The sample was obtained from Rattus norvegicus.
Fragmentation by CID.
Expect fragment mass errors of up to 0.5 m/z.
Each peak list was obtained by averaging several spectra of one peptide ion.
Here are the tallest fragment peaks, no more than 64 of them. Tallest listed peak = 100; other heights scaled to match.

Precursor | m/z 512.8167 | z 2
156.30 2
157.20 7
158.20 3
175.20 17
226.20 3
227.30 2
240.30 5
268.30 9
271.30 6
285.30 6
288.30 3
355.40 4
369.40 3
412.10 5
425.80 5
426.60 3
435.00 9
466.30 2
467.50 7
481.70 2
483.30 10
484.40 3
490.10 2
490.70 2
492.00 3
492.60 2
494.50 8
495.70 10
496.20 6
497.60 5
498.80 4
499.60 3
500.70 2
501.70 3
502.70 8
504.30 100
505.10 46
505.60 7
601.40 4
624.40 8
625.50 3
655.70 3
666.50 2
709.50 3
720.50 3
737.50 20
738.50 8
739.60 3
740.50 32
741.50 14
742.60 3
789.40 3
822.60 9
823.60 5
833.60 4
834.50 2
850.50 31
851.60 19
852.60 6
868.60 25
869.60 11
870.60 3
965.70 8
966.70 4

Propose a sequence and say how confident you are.
RQPELILR
Confidence: probable

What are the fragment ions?
504.30 is prec-H2O 2+, 740.50 is y(6), 850.50 is b(7), 868.60 is y(7), 737.50 is b(6), 175.20 is y(1), 741.50 is y(6) iso1, 869.60 is y(7) iso1, 483.30 is a(4), 822.60 is a(7), 268.30 is b(2)-NH3, 435.00 is y(7) 2+, 738.50 is b(6) iso1, 624.40 is b(5), 157.20 is y(1)-H2O, 285.30 is b(2), 271.30 is y(2)-NH3, 833.60 is b(7)-NH3, 709.50 is a(6), 720.50 is b(6)-NH3, 288.30 is y(2), 834.50 is b(7)-NH3 iso1

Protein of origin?
Cytochrome P450 4F1 (Cyp4f1, P33274), residues 500 to 507.

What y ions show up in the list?
y1, y2, y6 and y7.